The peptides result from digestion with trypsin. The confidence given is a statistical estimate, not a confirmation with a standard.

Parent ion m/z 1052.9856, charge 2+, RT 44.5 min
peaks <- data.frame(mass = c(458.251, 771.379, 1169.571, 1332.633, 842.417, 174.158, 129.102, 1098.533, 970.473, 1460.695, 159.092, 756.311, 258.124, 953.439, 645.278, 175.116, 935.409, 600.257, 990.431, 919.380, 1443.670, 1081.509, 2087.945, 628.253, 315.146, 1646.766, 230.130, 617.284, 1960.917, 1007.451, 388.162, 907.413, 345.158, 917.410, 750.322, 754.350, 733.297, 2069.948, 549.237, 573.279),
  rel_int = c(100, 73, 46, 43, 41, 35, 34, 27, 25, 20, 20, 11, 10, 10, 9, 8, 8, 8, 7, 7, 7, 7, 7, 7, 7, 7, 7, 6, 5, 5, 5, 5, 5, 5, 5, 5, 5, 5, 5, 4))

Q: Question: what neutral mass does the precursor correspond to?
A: Multiplying (m/z − 1.00728) by 2 gives a neutral mass of 2103.957 Da.

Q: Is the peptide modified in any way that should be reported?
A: No modifications to list.

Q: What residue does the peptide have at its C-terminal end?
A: The residue is arginine (R).

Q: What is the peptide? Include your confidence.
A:
- WASNWQYAQQAPTDPWR (high)

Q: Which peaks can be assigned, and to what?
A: y3 (458.251), y4 (573.279), y6 (771.379), y7 (842.417), y8 (970.473), y9 (1098.533), y10 (1169.571), y11 (1332.633), y12 (1460.695), y13 (1646.766), b2 (258.124), b3 (345.158), b5 (645.278), y6-NH3 (754.350), y9-NH3 (1081.509), y12-NH3 (1443.670), b5-NH3 (628.253), b6-NH3 (756.311), b7-NH3 (919.380), a2 (230.130), a5 (617.284), internal-WQ (315.146), internal-SNW (388.162), W immonium (159.092)

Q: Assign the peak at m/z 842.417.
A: Ion y7 is the peak at m/z 842.417: the last 7 residues (APTDPWR), charge 1+.

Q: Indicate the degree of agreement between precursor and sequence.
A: Theory gives m/z 1052.9848; the error is then +0.7 ppm.

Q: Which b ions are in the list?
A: b2, b3 and b5.